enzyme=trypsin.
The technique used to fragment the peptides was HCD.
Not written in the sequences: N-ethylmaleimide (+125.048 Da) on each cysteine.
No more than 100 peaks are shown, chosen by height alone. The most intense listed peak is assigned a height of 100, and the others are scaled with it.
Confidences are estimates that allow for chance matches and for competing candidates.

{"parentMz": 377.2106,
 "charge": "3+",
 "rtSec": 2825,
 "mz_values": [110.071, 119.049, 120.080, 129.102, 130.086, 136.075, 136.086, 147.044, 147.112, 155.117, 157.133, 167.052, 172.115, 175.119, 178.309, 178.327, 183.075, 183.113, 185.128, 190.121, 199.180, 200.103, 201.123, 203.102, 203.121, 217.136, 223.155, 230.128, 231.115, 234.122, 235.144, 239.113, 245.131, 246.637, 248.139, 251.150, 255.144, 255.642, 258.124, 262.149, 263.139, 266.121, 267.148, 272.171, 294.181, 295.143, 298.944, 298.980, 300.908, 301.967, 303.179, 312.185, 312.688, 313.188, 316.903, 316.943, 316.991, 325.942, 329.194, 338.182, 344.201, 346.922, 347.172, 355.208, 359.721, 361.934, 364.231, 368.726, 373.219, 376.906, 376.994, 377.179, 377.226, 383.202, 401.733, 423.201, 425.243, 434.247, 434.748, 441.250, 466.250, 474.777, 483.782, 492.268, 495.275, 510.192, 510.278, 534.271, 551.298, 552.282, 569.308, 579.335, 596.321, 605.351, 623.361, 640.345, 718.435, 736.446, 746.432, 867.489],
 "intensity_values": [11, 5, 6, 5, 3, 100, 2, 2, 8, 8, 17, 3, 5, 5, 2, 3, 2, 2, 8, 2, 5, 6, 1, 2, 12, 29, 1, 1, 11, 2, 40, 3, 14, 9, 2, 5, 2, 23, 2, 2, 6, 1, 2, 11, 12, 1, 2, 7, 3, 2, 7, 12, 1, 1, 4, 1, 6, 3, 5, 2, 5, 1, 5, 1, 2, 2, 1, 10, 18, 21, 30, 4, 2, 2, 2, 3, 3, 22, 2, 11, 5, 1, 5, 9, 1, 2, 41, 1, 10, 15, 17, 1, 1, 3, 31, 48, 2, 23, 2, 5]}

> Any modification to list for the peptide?
No.

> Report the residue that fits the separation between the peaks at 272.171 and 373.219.
They sit 101.048 apart, and that matches threonine (T) (residue mass 101.048).

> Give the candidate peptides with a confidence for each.
- YVMLIHTPR - 0.99

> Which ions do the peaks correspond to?
110.071 [immonium H]; 136.075 [immonium Y]; 175.119 [y1]; 203.121 [internal VM-CO]; 223.155 [internal IH-CO]; 231.115 [internal VM]; 235.144 [a2]; 239.113 [internal HT]; 245.131 [b2-H2O]; 246.637 [y4-H2O(2+)]; 251.150 [internal IH]; 255.144 [y2-NH3]; 255.642 [y4(2+)]; 263.139 [b2]; 272.171 [y2]; 303.179 [y5-H2O(2+)]; 312.185 [y5(2+)]; 312.688 [y5(2+) M+1]; 344.201 [internal VML]; 355.208 [y3-H2O]; 359.721 [y6-H2O(2+)]; 364.231 [internal LIH]; 368.726 [y6(2+)]; 373.219 [y3]; 425.243 [y7-H2O(2+)]; 434.247 [y7(2+)]; 434.748 [y7(2+) M+1]; 474.777 [y8-H2O(2+)]; 483.782 [y8(2+)]; 492.268 [y4-H2O]; 495.275 [internal MLIH]; 510.278 [y4]; 605.351 [y5-H2O]; 623.361 [y5]; 718.435 [y6-H2O]; 736.446 [y6]; 867.489 [y7]

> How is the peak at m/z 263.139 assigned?
At m/z 263.139: b2, corresponding to the first 2 residues (YV), charge 1+.

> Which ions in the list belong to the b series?
b2.